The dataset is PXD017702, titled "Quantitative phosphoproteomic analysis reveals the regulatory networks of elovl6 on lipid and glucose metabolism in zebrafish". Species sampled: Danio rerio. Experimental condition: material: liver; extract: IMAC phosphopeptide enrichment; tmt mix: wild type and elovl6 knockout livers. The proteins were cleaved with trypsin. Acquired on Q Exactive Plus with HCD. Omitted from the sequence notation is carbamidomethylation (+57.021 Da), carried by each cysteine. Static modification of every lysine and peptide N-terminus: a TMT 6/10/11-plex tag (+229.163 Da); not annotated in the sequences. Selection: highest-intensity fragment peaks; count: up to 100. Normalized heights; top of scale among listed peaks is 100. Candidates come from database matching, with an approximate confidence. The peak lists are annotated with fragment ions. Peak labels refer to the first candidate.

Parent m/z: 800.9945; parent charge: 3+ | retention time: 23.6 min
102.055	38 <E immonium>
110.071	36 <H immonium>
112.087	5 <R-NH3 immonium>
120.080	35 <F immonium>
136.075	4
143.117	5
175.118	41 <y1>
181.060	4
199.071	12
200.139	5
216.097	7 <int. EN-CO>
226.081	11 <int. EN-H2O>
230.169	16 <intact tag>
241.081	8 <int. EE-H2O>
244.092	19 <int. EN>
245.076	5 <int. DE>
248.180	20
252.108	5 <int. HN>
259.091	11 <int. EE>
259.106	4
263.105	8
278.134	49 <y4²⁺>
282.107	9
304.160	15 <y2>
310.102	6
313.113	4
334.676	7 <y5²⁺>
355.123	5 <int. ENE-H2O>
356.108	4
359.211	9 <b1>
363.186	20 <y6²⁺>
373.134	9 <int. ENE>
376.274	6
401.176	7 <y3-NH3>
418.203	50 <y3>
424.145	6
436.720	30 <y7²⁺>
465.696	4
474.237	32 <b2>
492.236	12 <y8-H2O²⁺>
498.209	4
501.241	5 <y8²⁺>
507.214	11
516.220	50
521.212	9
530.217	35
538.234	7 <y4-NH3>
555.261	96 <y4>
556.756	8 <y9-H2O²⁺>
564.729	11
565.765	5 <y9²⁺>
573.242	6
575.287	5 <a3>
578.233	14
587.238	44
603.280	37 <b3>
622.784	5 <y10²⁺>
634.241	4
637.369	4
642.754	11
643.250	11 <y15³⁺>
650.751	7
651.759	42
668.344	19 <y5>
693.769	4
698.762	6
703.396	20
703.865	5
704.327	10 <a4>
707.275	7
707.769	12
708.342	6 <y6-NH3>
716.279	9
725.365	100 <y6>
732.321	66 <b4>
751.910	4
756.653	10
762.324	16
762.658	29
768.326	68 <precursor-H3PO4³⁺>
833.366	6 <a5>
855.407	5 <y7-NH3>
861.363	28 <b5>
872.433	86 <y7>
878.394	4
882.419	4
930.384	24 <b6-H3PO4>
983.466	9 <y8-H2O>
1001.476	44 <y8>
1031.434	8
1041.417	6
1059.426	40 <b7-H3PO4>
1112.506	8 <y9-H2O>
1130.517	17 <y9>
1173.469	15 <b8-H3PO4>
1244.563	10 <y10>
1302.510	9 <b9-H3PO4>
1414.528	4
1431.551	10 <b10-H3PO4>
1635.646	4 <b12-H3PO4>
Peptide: EDEEES(ph)ENEEFGIHNER
How sure: 99%
Lower-ranked matches: none
Precursor error: +1.0 ppm
Intensity explained: 71%
Cleavages seen: 15 of 16
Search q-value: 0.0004
Taxon: Danio rerio
Observed mass: 2399.962 Da